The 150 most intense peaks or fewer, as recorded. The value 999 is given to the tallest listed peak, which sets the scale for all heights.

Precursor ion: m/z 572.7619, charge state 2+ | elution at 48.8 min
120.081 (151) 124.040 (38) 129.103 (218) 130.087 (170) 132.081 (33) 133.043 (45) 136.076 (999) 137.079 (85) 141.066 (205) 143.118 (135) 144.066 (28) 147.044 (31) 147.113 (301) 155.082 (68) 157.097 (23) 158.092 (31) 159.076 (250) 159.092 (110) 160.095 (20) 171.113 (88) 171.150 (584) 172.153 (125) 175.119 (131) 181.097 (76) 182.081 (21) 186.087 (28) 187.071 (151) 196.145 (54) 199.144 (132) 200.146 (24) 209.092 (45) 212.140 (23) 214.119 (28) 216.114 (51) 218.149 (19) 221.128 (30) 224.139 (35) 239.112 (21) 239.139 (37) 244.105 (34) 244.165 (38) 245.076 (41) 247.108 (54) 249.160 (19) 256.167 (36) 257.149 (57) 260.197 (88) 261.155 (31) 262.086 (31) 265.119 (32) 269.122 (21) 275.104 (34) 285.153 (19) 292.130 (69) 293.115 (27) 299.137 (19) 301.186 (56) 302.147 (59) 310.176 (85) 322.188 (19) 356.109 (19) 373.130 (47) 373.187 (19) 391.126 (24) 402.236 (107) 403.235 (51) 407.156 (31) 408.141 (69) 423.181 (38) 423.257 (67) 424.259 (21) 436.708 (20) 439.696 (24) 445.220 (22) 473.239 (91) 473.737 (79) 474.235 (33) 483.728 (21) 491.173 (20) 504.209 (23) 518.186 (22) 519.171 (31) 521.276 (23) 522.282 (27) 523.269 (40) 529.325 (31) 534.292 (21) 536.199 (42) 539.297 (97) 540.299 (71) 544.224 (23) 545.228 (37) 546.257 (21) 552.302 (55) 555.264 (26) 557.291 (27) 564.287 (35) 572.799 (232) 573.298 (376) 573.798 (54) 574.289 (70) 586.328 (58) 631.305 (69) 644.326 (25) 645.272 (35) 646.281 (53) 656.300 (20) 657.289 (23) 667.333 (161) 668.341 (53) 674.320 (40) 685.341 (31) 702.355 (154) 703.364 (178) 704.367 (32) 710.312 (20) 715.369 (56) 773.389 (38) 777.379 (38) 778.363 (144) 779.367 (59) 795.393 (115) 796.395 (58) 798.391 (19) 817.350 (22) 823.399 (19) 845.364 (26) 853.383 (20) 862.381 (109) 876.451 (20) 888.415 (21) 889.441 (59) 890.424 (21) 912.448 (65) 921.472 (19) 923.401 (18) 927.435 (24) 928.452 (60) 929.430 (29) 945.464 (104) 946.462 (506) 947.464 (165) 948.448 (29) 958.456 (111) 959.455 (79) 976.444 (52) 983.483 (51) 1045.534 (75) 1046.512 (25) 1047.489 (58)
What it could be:
1. GEYQDEYLK	firm
Modifications: none
Matched intensity: 31%
Bond coverage: 7 of 8
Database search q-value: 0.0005
Precursor neutral mass: 1143.509 Da
Marked peaks:
129.103 → y1-H2O
130.087 → y1-NH3
136.076 → imm Y
137.079 → imm Y isotope
147.113 → y1
159.076 → a2
187.071 → b2
260.197 → y2
407.156 → YQD internal
408.141 → DEY internal
423.257 → y3
424.259 → y3 isotope
534.292 → y4-H2O
536.199 → EYQD internal
552.302 → y4
667.333 → y5
668.341 → y5 isotope
777.379 → y6-H2O
778.363 → y6-NH3
779.367 → y6-NH3 isotope
795.393 → y6
796.395 → y6 isotope
958.456 → y7
959.455 → y7 isotope
Further peaks fit a co-eluting peptide: VVGWYHTGPK (2+), giving b2 199.144, y2 244.165, b3 256.167, y3 301.186, y4 402.236, y5 539.297, y6 702.355, y8 945.464

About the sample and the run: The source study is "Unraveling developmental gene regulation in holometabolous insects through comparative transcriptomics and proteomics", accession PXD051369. This sample is of Bombyx mori origin. The sample: material: whole animal; time: egg, freshly laid (white); stage: egg. Enzymatic digestion was performed using trypsin. The spectra come from Orbitrap Exploris 480, and fragmentation was by HCD.